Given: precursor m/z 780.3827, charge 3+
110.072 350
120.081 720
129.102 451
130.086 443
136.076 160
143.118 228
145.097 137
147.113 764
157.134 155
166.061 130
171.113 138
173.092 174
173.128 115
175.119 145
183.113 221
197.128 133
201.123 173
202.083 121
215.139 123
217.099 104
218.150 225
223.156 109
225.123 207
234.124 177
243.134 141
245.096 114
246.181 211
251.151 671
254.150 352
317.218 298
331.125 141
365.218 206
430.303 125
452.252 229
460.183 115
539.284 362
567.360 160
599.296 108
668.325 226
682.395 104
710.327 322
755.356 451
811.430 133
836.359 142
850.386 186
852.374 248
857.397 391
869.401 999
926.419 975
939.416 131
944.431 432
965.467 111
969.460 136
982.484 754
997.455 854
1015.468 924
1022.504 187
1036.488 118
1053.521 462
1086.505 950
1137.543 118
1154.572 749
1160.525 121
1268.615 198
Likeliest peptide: LHPM[Oxidation]SQFSAAVTALNSESSFAK (confidence 99%)
Modifications: oxidation on M4
Molecular formula: C102H159N27O34S
Calculated monoisotopic mass: 2338.1263 Da
Error: -0.0 ppm
Matched intensity: 80%
Backbone bonds with an ion: 17 of 21
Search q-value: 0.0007
Protein's organism: Spodoptera frugiperda
Precursor neutral mass: 2338.126 Da
Matched peaks: 869.401 y8+, 926.419 b8-H2O+, 1086.505 b10+, 1015.468 b9+, 997.455 b9-H2O+, 147.113 y1+, 982.484 y9+, 1154.572 y11+, 120.081 immonium F, 251.151 b2+, 1053.521 y10+, 755.356 y7+, 129.102 y1-H2O+, 130.086 y1-NH3+, 944.431 b8+, 857.397 b7+, 539.284 y5+, 110.072 immonium H, 710.327 b6+, 852.374 y8-NH3+, 452.252 y4+, 143.118 int. AV-CO, 668.325 y6+, 218.150 y2+, 183.113 y3++, 365.218 y3+, 1268.615 b12-H2O+, 1022.504 b10-CH4SO+, 173.092 int. TA, 201.123 y2-NH3+, 331.125 int. NSE, 171.113 int. AV, 145.097 int. TA-CO, 202.083 int. NS, 1036.488 y10-NH3+, 1137.543 y11-NH3+, 460.183 int. PM[Oxidation]SQ, 245.096 int. PM[Oxidation], 223.156 a2+, 217.099 int. PM[Oxidation]-CO

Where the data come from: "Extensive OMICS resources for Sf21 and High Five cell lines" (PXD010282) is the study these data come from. Species in the dataset: Spodoptera frugiperda and Trichoplusia ni. The sample: strain: Sf21; material: cells; extract: tryptic peptides, high pH reversed-phase prefractionated; method: MaxQuant Andromeda peak list, HCD FTMS. The proteins were cleaved with trypsin. Fragments with a clear isotope pattern were recalculated as singly charged ions.